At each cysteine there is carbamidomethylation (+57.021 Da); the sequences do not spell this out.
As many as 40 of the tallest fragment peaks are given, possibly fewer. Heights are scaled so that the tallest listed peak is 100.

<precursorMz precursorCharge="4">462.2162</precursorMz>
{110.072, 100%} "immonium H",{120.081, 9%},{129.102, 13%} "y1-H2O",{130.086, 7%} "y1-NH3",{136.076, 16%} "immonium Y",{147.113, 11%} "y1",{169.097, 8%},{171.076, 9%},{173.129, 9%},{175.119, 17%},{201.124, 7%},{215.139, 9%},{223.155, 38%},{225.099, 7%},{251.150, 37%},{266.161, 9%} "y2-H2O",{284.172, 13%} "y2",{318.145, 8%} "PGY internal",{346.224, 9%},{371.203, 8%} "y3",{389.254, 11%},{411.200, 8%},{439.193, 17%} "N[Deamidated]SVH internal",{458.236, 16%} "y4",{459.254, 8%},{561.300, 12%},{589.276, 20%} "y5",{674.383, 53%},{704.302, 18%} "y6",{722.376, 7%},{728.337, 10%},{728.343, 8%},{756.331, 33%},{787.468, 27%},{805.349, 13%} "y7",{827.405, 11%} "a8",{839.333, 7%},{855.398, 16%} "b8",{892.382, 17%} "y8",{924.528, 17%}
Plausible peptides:
* VN[Deamidated]SVHPGYVSTDMSSHK (0.90)
Modifications: deamidation on N2; Chemical formula: C78H120N22O28S; Cleavages seen: 9 of 16; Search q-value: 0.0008; Neutral mass: 1844.836 Da

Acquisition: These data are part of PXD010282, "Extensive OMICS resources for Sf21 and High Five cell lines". The study covers Spodoptera frugiperda and Trichoplusia ni. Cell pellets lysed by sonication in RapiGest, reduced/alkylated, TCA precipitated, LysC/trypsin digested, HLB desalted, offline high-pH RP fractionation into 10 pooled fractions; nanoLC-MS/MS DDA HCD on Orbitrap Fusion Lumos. Sample conditions: strain: Sf21; material: cells; extract: tryptic peptides, high pH reversed-phase prefractionated; method: MaxQuant Andromeda peak list, HCD FTMS. The proteins had been digested by trypsin. The software merged each recognised isotope cluster into one peak at charge 1.